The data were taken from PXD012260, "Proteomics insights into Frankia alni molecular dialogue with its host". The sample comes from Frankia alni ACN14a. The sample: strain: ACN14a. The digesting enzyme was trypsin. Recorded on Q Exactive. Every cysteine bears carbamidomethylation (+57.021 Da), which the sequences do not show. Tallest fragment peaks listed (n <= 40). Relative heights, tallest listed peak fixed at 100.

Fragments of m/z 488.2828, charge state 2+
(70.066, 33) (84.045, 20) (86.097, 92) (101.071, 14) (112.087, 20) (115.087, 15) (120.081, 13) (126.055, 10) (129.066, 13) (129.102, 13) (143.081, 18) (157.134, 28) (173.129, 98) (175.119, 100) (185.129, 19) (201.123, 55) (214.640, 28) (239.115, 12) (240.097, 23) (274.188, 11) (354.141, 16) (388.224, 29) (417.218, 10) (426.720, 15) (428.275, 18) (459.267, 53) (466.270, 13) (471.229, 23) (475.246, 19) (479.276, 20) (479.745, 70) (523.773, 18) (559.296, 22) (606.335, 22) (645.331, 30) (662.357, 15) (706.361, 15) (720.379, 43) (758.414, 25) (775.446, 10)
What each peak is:
- y1+, 175.119
- y5+, 662.357
- y6+, 775.446
- y6++, 388.224
- b2+, 201.123
- y5-NH3+, 645.331
- y6-NH3+, 758.414
- a2+, 173.129
- precursor-H2O++, 479.276
- immonium E-H2O, 84.045
- immonium L/I, 86.097
- immonium R-NH3, 112.087
Matches:
1) SLLTETRR, probability 90%
Elemental formula: C40H74N14O14
Theoretical neutral mass: 974.5509 Da
Backbone bonds with an ion: 3 of 7
From protein: PadR-like family Transcriptional regulator (FRAAL1119, Q0RRN4)
Organism: Frankia alni
Precursor neutral mass: 974.551 Da
Stretches of unproven order: S1-L2, T4-R7